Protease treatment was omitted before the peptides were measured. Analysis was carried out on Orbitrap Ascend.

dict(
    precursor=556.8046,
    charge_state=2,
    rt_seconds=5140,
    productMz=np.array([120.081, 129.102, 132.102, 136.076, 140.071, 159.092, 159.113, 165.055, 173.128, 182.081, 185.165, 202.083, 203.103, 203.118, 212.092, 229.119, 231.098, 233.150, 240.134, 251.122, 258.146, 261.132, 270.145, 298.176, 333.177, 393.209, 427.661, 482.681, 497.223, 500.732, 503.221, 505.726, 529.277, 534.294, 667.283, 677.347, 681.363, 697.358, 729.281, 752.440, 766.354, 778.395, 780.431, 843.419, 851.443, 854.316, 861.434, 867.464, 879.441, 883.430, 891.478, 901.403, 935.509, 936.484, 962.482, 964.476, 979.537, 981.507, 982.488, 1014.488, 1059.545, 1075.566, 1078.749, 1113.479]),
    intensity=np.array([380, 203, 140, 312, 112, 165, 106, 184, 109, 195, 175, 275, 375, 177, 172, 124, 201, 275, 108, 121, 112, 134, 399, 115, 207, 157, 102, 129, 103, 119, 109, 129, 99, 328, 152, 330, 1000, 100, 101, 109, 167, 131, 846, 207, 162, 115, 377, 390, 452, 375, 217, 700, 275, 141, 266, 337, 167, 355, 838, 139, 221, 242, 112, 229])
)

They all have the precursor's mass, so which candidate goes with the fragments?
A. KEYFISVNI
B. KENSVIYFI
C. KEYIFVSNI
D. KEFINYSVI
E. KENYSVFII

Answer: C
Matched b and y ions by option: 5 for A, 3 for B, 8 for C, 3 for D and 3 for E.

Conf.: 0.99
Annotation:
681.363 b5
780.431 b6
867.464 b7
120.081 imm F
981.507 b8
964.476 b8-NH3
534.294 b4
136.076 imm Y
333.177 y3
132.102 y1
229.119 y2-NH3
258.146 b2
752.440 a6
240.134 b2-H2O